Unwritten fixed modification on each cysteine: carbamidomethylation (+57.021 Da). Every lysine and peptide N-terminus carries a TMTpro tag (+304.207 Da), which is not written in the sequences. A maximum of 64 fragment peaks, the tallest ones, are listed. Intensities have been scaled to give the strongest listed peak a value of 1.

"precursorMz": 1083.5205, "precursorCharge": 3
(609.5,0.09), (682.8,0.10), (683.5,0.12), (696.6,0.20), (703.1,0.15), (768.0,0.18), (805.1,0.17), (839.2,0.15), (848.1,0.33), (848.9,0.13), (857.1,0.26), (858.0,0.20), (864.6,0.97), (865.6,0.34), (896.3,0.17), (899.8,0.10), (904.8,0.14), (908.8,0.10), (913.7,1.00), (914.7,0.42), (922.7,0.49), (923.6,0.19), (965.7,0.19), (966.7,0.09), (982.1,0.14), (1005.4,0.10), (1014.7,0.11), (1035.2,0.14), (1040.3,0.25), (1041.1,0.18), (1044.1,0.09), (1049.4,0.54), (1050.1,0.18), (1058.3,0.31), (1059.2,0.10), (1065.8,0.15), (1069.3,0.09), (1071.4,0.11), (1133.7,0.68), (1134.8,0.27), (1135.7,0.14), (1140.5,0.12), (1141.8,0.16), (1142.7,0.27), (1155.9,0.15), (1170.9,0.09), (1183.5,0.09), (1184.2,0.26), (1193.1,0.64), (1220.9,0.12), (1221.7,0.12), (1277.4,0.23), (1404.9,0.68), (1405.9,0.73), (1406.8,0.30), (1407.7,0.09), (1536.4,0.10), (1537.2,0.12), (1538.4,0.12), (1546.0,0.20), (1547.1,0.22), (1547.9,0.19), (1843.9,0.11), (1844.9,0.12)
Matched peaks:
mz,ion
609.5,y3 +GTK
696.6,y4 +S
864.6,y6 +PA
965.7,y7 +T
1133.7,y9 +PA
1220.9,y10 +S
1404.9,y12 +PS
703.1,y12++
1155.9,y20++
683.5,b11++
1058.3,b18++
1142.7,b20++ +PA
1193.1,b21++ +T
1277.4,b23++ +PA
805.1,b13-H2O++
1184.2,b21-H2O++
865.6,y6 isotope
966.7,y7 isotope
1134.8,y9 isotope
1405.9,y12 isotope
Top hit: SSSSASQSN[Deamidated]HSCTSMPSSPATPASGTK
Confidence: 0.50
Runners-up: SSSSASQSNHSCTSMPSSPATPASGTK at M+1 [0.10]; SSSSASQ[Deamidated]SNHSCTSMPSSPATPASGTK [0.05]
Neutral mass: 3247.540 Da

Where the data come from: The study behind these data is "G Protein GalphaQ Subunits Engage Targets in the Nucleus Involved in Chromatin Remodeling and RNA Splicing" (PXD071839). Sample source (organism): Homo sapiens. Sample details: strain: HEK293A; material: cells; extract: streptavidin pulldown of biotinylated proteins; multiplexed conditions: Galphaq(Q209L)-TurboID, Galphaq(wild type)-TurboID, TurboID-CaaX control. Digestion was done with trypsin. Tandem mass spectra were obtained on Orbitrap Fusion by means of CID fragmentation. MS2 resolution: low (0.5 m/z tolerance).